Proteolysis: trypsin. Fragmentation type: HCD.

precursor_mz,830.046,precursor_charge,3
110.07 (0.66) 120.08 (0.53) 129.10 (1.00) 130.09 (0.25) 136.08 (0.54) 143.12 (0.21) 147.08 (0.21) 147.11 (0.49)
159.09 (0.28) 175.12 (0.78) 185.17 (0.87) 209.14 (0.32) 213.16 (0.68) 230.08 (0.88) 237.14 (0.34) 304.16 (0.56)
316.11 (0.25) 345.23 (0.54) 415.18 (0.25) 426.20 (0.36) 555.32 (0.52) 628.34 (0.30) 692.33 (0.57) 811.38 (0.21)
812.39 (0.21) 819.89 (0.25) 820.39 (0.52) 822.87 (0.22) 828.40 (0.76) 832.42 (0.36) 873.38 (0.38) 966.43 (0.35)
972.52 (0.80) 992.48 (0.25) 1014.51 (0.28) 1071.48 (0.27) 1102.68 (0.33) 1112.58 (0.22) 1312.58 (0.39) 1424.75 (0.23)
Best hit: DNLTLWTSDLEEGGEHSKGDER
Match confidence: fairly confident, 90%
Alternatives: none
PTMs: none | Molecular formula: C103H158N30O42 | Matched intensity: 35% | Bonds covered: 8 of 21 | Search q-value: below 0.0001 | Precursor neutral mass: 2487.116 Da
Ions assigned: H immonium at 110.07, W immonium at 159.09, y1 at 175.12, b2 at 230.08, y2 at 304.16, int EEG at 316.11, b4-H2O at 426.20, y7-NH3 at 811.38, y7-NH3 iso1 at 812.39, y15^2+ at 822.87, y7 at 828.40, y16^2+ at 873.38, y17^2+ at 966.43, y10 at 1071.48